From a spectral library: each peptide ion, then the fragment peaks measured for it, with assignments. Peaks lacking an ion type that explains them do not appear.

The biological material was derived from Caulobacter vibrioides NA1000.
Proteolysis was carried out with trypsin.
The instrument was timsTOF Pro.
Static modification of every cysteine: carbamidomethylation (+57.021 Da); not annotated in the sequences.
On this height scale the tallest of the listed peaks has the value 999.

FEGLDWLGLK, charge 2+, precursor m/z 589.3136
249.122	360	a2
259.106	31	b2-H2O
277.117	265	b2
317.220	73	y3
334.140	128	b3
415.198	31	LDW internal
430.304	78	y4
447.229	32	b4
472.223	39	GLDW internal
515.780	33	y9++
544.240	40	b5-H2O
616.384	124	y5
731.406	320	y6
844.494	145	y7
901.515	999	y8
1030.564	142	y9
Est. probability: 0.99

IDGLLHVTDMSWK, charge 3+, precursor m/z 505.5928
258.143	38	a3
286.139	114	b3
333.191	164	y2
399.227	57	b4
420.221	105	y3
421.257	74	GLLH internal
435.154	36	TDMS internal
453.206	66	HVTD internal
551.263	300	y4
615.324	115	y10++
666.290	91	y5
749.324	47	y6-H2O
767.339	463	y6
866.407	519	y7
1003.466	999	y8
1116.551	348	y9
1286.657	515	y11
1383.673	110	y12-H2O
1401.684	866	y12
Est. probability: 0.99